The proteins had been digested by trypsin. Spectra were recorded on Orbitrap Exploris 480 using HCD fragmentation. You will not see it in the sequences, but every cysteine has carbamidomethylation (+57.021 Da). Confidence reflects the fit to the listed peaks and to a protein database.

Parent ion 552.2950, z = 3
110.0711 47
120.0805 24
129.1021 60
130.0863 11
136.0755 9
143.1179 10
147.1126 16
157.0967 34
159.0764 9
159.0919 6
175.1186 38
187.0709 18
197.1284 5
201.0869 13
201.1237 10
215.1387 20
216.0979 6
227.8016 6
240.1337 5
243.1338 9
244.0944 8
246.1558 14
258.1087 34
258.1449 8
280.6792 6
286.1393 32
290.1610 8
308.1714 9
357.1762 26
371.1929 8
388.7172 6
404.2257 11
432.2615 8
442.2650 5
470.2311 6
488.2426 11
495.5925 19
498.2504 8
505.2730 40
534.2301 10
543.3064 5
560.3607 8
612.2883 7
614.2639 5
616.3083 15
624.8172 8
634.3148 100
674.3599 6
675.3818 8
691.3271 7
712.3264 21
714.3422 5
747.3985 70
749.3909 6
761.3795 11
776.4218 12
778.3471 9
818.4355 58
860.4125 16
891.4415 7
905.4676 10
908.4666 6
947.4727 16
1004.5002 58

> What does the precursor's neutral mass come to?
First m/z − 1.00728, then × 3: 1653.863 Da.

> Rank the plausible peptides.
GIHVETLETDKKER
Certainty: almost certain

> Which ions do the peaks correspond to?
110.0711: immonium H; 143.1179: a2; 175.1186: y1; 280.6792: y4(2+); 290.1610: b3-H2O; 308.1714: b3; 388.7172: y6(2+); 432.2615: y3; 495.5925: y12(3+); 616.3083: y10-NH3(2+); 624.8172: y10(2+); 674.3599: y11(2+); 675.3818: y5; 776.4218: y6; 905.4676: y7